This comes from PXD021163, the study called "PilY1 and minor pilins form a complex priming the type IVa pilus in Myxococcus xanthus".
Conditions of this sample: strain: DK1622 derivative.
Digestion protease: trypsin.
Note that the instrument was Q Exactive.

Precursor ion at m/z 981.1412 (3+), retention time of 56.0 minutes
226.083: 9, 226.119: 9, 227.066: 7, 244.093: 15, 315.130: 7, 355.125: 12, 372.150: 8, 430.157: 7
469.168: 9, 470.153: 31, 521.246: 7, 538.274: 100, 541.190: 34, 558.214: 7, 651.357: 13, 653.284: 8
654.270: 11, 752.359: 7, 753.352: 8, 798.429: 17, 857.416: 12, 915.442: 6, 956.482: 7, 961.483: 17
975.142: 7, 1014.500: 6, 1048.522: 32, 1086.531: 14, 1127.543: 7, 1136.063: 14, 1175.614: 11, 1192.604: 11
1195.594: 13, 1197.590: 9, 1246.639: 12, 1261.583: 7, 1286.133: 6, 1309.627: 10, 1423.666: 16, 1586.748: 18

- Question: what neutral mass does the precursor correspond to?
  Taking the proton mass 1.00728 off the m/z and then multiplying by 3 gives 2940.402 Da.

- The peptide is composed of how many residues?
  It has 24 residues.

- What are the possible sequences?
  QDQDALVTELNKYNNFSYFIPHER 99%

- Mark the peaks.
  226.083  b2-H2O
227.066  b2-NH3
244.093  b2
315.130  internal-QDA
355.125  b3-NH3
372.150  b3
430.157  internal-DQDA
469.168  b4-H2O
470.153  b4-NH3
521.246  y4-NH3
538.274  y4
541.190  b5-NH3
558.214  b5
651.357  y5
653.284  b6-H2O
654.270  b6-NH3
752.359  b7-H2O
753.352  b7-NH3
798.429  y6
961.483  y7
975.142  precursor-H2O+++
1048.522  y8
1086.531  y17++
1127.543  y18-NH3++
1136.063  y18++
1192.604  y19++
1195.594  y9
1309.627  y10
1423.666  y11
1586.748  y12